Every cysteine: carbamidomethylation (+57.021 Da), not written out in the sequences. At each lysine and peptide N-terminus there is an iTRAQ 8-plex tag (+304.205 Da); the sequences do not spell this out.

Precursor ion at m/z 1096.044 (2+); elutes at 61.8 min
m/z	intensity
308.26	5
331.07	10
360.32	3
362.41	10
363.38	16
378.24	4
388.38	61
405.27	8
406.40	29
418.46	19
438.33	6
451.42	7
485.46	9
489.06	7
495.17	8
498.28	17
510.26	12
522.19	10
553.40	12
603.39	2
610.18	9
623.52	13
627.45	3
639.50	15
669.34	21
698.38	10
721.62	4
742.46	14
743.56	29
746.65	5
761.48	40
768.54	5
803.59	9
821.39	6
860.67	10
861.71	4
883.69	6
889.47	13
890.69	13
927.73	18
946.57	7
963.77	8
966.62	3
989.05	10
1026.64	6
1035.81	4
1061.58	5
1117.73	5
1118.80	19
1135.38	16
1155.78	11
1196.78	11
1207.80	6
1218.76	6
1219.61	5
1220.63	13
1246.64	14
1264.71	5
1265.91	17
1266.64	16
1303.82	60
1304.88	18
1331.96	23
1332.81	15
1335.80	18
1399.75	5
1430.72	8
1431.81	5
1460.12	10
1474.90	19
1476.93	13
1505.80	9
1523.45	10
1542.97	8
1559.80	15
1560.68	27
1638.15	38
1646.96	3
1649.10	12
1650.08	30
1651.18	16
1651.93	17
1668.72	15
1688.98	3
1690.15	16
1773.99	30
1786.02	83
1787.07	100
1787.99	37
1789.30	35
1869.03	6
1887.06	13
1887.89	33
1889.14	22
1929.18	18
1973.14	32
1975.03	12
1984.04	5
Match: TPEEVIEYSAVFW(diox)ER (fairly high)
Modifications: dioxidation on W13 | Calculated mass: 2190.0788 Da | Explained intensity: 33% | Cleavages seen: 11 of 14 | From protein: SWI/SNF related, matrix associated, actin dependent regulator of chromatin, subfamily a, member 5 (Smarca5, A0A8I5ZQQ5) | Residues: 875-889 | Order taken from the database: E7-Y8, S9-A10, E14-R15
Fragment ions: 1787.07 -> y14 13C, 1786.02 -> y14, 761.48 -> b4, 1887.89 -> b13, 743.56 -> b4-18, 406.40 -> b1, 1331.96 -> y10, 669.34 -> y4, 1265.91 -> b8, 1559.80 -> y12, 1332.81 -> y10 13C, 522.19 -> y3, 860.67 -> b5, 610.18 -> y9^2, 485.46 -> b2-18, 1430.72 -> y11, 1542.97 -> y12-17, 821.39 -> y6-18, 1218.76 -> y9, 768.54 -> y5, 1431.81 -> y11 13C, 1219.61 -> y9 13C, 861.71 -> b5 13C, 378.24 -> a1, 1688.98 -> y13

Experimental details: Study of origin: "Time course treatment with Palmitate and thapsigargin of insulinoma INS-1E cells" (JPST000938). Sample origin: Rattus rattus. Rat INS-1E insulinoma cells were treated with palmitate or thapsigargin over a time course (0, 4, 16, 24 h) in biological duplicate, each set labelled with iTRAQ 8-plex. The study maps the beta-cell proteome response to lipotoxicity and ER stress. Experimental condition: material: INS-1E insulinoma cells; strain: INS-1E. Enzymatic digestion was performed using trypsin. MS instrument: LTQ Orbitrap Velos | fragmentation: CID. Fragments were measured at unit resolution, so match them within 0.5 m/z.